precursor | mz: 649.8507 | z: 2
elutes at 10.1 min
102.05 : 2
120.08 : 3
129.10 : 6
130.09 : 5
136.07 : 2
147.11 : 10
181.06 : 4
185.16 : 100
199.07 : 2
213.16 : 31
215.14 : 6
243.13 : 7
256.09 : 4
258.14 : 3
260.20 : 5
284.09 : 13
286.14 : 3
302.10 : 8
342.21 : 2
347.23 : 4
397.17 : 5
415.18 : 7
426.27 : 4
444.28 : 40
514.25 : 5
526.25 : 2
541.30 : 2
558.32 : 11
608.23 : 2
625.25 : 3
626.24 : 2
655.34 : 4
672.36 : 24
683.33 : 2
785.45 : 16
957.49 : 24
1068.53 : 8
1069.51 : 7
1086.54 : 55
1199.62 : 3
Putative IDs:
1) VIED(+57.02)LNNPSLK	90%
PTMs: carbamidomethylation on D4 | Chemical formula: C56H95N15O20 | Cleavages seen: 10 of 10 | Order not shown by the fragments: none
Assigned peaks: y_1 (147.11), y_2 (260.20), y_3 (347.23), y_4 (444.28), y_5 (558.32), y_6 (672.36), y_7 (785.45), y_8 (957.49), y_9 (1086.54), y_10 (1199.62), b_2 (213.16), b_4 (514.25), y_1-H2O (129.10), y_1-NH3 (130.09), y_4-H2O (426.27), y_5-NH3 (541.30), y_6-NH3 (655.34), y_9-H2O (1068.53), y_9-NH3 (1069.51), a_2 (185.16), internal IE-CO (215.14), internal IE (243.13), internal D(+57.02)L-CO (258.14), internal ED(+57.02)-H2O (284.09), internal D(+57.02)L (286.14), internal ED(+57.02) (302.10), internal IED(+57.02)-H2O (397.17), internal IED(+57.02) (415.18), Imm-E (102.05)

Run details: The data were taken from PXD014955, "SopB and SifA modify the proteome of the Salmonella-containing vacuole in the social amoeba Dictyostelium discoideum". Organisms in this study: Dictyostelium discoideum and Salmonella enterica subsp. enterica serovar Typhimurium str. 14028S. Sample conditions: fraction: gel slice 4. Digestion of the proteins employed trypsin. Run on Q Exactive, fragmented with HCD.